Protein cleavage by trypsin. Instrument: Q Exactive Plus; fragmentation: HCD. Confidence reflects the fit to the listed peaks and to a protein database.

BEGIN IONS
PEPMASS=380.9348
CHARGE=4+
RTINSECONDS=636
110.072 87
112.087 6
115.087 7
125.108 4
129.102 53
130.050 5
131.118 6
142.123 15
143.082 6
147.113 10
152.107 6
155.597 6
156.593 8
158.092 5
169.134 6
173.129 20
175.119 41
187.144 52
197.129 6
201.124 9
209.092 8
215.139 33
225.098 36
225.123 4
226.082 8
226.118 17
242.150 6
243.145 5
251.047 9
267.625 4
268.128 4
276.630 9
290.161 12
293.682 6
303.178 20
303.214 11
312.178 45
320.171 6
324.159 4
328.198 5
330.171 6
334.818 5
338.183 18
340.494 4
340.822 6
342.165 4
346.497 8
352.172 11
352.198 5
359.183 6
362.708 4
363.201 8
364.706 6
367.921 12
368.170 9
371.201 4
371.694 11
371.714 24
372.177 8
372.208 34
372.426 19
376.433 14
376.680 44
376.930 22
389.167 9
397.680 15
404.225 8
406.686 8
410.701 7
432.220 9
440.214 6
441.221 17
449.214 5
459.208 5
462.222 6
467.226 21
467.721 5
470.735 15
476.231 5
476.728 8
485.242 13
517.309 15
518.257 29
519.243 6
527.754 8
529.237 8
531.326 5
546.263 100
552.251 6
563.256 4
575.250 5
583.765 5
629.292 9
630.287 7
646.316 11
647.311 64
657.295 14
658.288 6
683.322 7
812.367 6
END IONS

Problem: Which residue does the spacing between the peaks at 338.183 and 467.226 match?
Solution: The difference is 129.043, which corresponds to glutamate (E), residue mass 129.043.

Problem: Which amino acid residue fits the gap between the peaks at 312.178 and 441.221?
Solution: A residue mass of 129.043, that of glutamate (E), matches the observed gap of 129.043.

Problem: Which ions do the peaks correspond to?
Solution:
  110.072 immonium H
  112.087 immonium R-NH3
  156.593 y2^2
  158.092 y1-NH3
  175.119 y1
  225.098 b2
  276.630 y4-NH3^2
  312.178 y2
  320.171 b3-H2O
  338.183 b3
  342.165 y5^2
  352.172 y8^3
  376.433 precursor-H2O^4
  376.680 precursor-NH3^4
  376.930 precursor-NH3^4 iso1
  397.680 y6-H2O^2
  406.686 y6^2
  410.701 b7-H2O^2
  441.221 y3
  449.214 b4-H2O
  462.222 y7-NH3^2
  467.226 b4
  467.721 b8-H2O^2
  470.735 y7^2
  476.728 b8^2
  519.243 y8-NH3^2
  527.754 y8^2
  552.251 y4-NH3
  563.256 b5-H2O
  583.765 y9-NH3^2
  683.322 y5
  812.367 y6

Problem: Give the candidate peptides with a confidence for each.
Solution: HSLENKENQEHR, almost certain, 99%